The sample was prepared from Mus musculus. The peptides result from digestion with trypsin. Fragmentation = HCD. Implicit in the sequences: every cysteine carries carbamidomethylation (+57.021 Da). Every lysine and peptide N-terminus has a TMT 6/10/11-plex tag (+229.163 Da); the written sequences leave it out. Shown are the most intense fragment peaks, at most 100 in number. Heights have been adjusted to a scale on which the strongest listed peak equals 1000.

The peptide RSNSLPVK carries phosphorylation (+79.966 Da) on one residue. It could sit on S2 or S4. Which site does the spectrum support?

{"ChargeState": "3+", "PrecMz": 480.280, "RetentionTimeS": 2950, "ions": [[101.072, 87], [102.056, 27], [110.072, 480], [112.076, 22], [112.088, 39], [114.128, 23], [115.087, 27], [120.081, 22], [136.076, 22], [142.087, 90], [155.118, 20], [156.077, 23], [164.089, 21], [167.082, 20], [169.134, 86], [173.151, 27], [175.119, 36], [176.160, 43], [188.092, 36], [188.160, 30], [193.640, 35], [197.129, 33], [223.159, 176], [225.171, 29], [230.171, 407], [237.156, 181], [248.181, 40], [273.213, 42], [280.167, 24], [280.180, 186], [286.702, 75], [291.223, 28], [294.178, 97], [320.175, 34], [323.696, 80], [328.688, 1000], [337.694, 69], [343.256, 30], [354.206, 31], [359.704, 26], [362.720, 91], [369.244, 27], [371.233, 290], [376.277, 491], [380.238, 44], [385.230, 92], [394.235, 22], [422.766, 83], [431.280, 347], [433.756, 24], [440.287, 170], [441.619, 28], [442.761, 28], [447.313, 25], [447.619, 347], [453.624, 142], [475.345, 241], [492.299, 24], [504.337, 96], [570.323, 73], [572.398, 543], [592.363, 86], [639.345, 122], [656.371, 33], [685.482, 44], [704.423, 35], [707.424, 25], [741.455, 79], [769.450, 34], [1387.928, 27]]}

Compatible with b2++ at 237.156 and b3++ at 294.178: S4. Not compatible: S2. Assigned site S4: RSNS[Phospho]LPVK.

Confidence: very strong, 99%
Peak identities: 376.28 y1 | 475.35 y2 | 572.40 y3 | 286.70 y3++ | 685.48 y4 | 193.64 b1++ | 237.16 b2++ | 294.18 b3++ | 570.32 b3-NH3 | 656.37 b4-H3PO4 | 328.69 b4-H3PO4++ | 769.45 b5-H3PO4 | 385.23 b5-H3PO4++ | 433.76 b6-H3PO4++ | 447.62 prec-H3PO4+++ | 169.13 int PV-CO | 197.13 int PV | 112.09 Imm-R-NH3 | 230.17 tag ion